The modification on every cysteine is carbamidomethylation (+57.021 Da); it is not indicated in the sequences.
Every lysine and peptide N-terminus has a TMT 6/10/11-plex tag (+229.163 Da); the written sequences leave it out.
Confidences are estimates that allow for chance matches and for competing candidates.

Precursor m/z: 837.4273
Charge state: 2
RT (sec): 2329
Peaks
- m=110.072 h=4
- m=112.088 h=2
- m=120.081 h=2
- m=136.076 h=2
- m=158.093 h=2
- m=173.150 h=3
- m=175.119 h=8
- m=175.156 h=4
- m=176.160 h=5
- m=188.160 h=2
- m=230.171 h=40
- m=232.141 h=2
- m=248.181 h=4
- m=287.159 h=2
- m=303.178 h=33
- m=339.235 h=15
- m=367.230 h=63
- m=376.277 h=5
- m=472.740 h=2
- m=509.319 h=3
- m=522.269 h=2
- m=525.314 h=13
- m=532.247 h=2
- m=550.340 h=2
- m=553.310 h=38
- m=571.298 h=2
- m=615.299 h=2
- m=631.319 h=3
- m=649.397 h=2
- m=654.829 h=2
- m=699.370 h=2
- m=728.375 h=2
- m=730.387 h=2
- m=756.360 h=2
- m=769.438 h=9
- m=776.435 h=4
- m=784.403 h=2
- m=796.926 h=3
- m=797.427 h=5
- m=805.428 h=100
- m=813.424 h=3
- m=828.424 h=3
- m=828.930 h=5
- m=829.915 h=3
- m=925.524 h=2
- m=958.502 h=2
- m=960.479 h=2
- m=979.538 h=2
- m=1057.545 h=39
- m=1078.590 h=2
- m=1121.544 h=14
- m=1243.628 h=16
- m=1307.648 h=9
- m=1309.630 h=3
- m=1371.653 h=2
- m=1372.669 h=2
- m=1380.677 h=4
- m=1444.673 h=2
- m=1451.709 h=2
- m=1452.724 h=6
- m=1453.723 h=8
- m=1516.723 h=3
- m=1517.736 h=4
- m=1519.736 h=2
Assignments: 805.428 [parent-CH4SO²⁺] | 367.230 [b1] | 230.171 [tag ion] | 1057.545 [y10-CH4SO] | 553.310 [b2] | 303.178 [y3] | 1243.628 [y11-CH4SO] | 339.235 [a1] | 1121.544 [y10] | 525.314 [a2] | 769.438 [a4] | 175.119 [y1] | 797.427 [b4] | 828.930 [parent-H2O²⁺ iso1] | 110.072 [imm(H)] | 631.319 [y6] | 828.424 [parent-H2O²⁺] | 813.424 [y8-CH4SO] | 158.093 [y1-NH3] | 120.081 [imm(F)] | 730.387 [y7] | 112.088 [imm(R-NH3)] | 532.247 [y5] | 522.269 [b6²⁺] | 232.141 [y2] | 979.538 [b6-CH4SO]
Peptide: HWPFM[+15.9949]VVNDAGR
Chance of being right: 95%
Elemental formula: C73[13C]4H113N20[15N]O19S
Monoisotopic mass: 1672.8347 Da
Matched intensity: 79%
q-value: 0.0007
Precursor neutral mass: 1672.840 Da

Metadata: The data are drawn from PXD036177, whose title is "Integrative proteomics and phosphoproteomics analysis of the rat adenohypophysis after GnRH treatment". The biological material was derived from Rattus norvegicus. Conditions of this sample: material: adenohypophysis; multiplexed conditions: negative control and GnRH (gonadorelin) treated. The sample was digested using trypsin. The measurements used Q Exactive HF as the mass spectrometer and HCD for fragmentation.